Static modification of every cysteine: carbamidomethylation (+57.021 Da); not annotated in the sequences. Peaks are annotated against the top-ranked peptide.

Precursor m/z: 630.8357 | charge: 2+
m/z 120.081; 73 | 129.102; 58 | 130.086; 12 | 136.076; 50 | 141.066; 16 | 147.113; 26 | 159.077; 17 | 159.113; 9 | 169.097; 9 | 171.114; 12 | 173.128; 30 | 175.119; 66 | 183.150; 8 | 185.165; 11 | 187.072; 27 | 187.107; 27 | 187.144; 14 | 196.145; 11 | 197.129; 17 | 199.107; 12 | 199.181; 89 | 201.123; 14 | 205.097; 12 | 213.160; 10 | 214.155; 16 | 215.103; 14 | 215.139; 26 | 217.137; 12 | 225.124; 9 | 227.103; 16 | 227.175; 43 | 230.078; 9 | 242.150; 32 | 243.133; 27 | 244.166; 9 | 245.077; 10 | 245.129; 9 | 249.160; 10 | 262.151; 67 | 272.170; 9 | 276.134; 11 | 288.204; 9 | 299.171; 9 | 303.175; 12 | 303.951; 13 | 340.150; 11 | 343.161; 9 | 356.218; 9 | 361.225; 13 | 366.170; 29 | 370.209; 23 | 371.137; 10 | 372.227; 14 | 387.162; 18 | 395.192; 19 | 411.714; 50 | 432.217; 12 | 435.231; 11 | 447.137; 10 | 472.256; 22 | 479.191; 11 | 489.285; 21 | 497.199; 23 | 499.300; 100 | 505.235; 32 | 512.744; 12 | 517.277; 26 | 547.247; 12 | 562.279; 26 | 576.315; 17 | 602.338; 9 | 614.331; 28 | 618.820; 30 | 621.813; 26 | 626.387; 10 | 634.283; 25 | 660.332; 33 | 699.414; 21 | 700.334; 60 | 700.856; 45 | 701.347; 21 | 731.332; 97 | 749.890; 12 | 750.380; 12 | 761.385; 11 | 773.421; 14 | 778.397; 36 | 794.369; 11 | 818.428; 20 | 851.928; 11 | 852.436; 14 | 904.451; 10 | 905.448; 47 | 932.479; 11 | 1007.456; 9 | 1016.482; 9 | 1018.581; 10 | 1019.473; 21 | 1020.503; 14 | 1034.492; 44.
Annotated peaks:
175.119 y1+
288.204 y2+
499.300 y4+
614.331 y5+
905.448 y8+
1034.492 y9+
227.175 b2+
356.218 b3+
1016.482 y9-H2O+
199.181 a2+
120.081 imm. F
Proposed peptide: LLESGFDPNIR
Chance of being right: 99%
Chemical formula: C56H89N15O18; Precursor error: +4.6 ppm; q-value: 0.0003; Organism: Homo sapiens; Measured neutral mass: 1259.657 Da

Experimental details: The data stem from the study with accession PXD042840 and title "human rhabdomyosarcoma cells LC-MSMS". The specimen is from Homo sapiens. Experimental condition: strain: RD cell line; EV-A71 strain H; material: cells; medium: DMEM with 2% FBS; treatment: EV-A71 infection + Pien Tze Huang; dose: 20 µg/mL Pien Tze Huang; MOI 0.01; time: 24 h. Peptides were produced with trypsin as the protease. Run on Q Exactive HF, fragmented with HCD.